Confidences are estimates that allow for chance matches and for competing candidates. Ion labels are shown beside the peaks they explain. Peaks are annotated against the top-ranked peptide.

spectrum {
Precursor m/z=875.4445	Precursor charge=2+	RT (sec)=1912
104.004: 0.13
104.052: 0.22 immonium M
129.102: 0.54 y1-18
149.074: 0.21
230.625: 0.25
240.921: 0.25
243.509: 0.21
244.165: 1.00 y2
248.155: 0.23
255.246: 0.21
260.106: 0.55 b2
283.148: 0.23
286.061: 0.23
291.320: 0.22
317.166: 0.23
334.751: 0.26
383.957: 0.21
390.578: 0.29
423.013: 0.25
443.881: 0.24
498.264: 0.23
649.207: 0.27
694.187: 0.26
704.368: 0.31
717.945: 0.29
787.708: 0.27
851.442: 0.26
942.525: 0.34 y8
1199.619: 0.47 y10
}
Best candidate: MQKYEQTLQDLQPK
Probability correct: 0.90
Other contenders: none
Modifications: none
Mass error: -1.3 ppm
Intensity explained: 36%
Backbone bonds with an ion: 4 of 13
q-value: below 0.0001
Measured neutral mass: 1748.874 Da
Order taken from the database: M1-Q2, K3-Y4, E5-Q6, T7-Q12, P13-K14

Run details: The biological source of the sample is Prevotella intermedia ATCC 25611 = DSM 20706. Sample details: strain: ATCC 25611; medium: brain-heart infusion and tryptic soy broth with hemin, vitamin K and cysteine; time: 24 h growth. Proteolysis: trypsin. Acquisition was done on Orbitrap Fusion Lumos.